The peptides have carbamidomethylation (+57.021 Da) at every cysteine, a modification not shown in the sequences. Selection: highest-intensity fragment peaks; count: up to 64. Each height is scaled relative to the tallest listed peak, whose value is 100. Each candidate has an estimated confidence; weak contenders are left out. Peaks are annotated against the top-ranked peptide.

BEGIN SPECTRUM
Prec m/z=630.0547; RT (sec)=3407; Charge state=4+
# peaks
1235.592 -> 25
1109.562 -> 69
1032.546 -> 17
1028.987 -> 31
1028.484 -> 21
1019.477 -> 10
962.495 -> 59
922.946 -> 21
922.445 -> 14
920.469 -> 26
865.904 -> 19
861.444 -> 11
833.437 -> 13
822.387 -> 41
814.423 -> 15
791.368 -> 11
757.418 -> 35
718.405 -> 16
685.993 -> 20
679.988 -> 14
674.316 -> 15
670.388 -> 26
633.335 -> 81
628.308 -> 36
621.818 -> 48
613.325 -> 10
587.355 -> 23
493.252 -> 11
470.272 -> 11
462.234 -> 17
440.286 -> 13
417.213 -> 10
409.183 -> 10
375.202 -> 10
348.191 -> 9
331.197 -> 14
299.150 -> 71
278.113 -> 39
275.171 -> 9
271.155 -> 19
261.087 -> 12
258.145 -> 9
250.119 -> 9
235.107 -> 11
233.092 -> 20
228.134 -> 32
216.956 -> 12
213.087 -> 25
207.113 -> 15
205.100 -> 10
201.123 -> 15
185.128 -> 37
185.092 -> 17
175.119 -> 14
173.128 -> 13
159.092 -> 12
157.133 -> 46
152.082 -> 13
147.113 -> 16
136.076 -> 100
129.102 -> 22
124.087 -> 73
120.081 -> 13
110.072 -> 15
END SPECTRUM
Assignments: y1 = 147.11, y5 = 718.41, y6 = 833.44, y7 = 920.47, y10 = 1235.59, y14^2 = 822.39, y15^2 = 865.90, y16^2 = 922.45, y18^2 = 1028.48, y18^3 = 685.99, b2 = 185.13, b3 = 348.19, b4 = 462.23, b6 = 674.32, y1-18 = 129.10, y2-18 = 258.15, y18-18^2 = 1019.48, a2 = 157.13, int(SPSH) = 409.18, immonium H = 110.07, immonium Y = 136.08, y16^2 iso1 = 922.95, y18^2 iso1 = 1028.99
Top hit: LAYNPDLSPSHSPSMSDSK[+114.0429]LEK - 0.99
Modified residues: a diglycine remnant of ubiquitin on K19 | Formula: C107H169N29O39S | Protein's organism: Phaffia rhodozyma | Residues the ladder does not order: L1-A2, P5-D6, P9-S12, P13-M15, S18-E21

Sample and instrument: The sample comes from Phaffia rhodozyma. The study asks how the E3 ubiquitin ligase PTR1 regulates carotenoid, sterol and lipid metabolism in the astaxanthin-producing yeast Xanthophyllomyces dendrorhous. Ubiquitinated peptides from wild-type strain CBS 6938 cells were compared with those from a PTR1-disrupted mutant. The sample: strain: CBS 6938; genotype: wild type; material: cells; time: 12 h culture; extract: K-ε-GG ubiquitin remnant peptide enrichment. Proteolysis: trypsin. Spectra from Q Exactive HF-X, fragmentation method HCD.